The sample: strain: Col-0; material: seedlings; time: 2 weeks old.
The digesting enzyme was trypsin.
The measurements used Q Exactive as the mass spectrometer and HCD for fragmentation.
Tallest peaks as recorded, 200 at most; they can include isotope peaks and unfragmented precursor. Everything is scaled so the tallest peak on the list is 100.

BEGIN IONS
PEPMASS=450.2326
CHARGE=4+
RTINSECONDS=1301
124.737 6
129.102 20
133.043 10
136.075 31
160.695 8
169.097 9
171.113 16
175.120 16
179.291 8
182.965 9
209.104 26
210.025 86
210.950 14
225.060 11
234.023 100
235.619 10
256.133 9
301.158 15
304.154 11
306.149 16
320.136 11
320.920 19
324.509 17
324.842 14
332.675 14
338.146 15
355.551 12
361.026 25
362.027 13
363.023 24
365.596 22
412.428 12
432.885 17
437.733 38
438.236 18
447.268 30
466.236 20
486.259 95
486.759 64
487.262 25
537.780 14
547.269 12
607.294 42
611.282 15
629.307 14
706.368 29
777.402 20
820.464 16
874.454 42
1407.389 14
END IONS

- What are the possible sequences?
  HAEKYPTPPAVC[+57.0215]SGKR
How sure: confident
Lower-ranked matches: none

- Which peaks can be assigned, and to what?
  imm C(cam) (133.043); imm Y (136.075); int PA (169.097); int AV (171.113); y1 (175.120); b2 (209.104); y5++ (304.154); b5-H2O++ (306.149); b3-H2O (320.136); y9+++ (324.509); y9+++ isotope (324.842); b3 (338.146); y8++ (437.733); y8++ isotope (438.236); y4 (447.268); b4 (466.236); y9++ (486.259); y9++ isotope (486.759); y9++ 2nd isotope (487.262); b10-H2O++ (537.780); y5 (607.294); b5 (629.307); y6 (706.368); y7 (777.402); y8 (874.454)

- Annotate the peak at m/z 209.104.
  The signal at m/z 209.104 corresponds to b2, namely the first 2 residues (HA), charge 1+.

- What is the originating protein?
  Catalase-2 (CAT2, P25819), residues 402 to 417 (shared; other genes: 3).

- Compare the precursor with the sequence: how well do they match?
  A theoretical m/z of 450.2321 puts the error at +1.2 ppm.

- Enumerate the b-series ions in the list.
  b2, b3, b4 and b5.